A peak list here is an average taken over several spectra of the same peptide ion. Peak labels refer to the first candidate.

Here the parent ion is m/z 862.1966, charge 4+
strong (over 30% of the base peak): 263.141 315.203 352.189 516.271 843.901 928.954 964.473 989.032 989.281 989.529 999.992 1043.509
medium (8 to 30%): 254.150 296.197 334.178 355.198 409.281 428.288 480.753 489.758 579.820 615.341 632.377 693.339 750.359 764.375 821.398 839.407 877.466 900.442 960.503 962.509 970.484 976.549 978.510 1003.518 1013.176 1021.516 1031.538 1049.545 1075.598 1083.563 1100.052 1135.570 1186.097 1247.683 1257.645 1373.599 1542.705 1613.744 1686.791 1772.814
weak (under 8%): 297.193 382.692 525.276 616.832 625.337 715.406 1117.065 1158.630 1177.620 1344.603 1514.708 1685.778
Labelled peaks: 315.20 is y3, 428.29 is y4, 632.38 is y6, 1686.79 is y14, 843.90 is y14++, 900.44 is y15++, 928.95 is y16++, 964.47 is y17++, 999.99 is y18++, 1043.51 is y19++, 1100.05 is y20++, 1135.57 is y21++, 1186.10 is y22++, 1013.18 is y29+++, 296.20 is b3, 409.28 is b4, 962.51 is b10, 1075.60 is b11, 1247.68 is b13, 297.19 is y3-H2O, 1158.63 is b12-H2O, 355.20 is int. GLPS
Proposed peptide: VVPLPGPC(+57.02)AAITALSAAGLPSDRFC(+57.02)YEGFLPAK (highly likely)
Elemental formula: C157H245N39O44S2
Backbone bonds with an ion: 15 of 32
Source protein: Ribosomal RNA small subunit methyltransferase I (rsmI, P67087)
Location: 116-148
Species: Escherichia coli

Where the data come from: In terms of species, the sample is from Escherichia coli. Fragment ions were generated by HCD.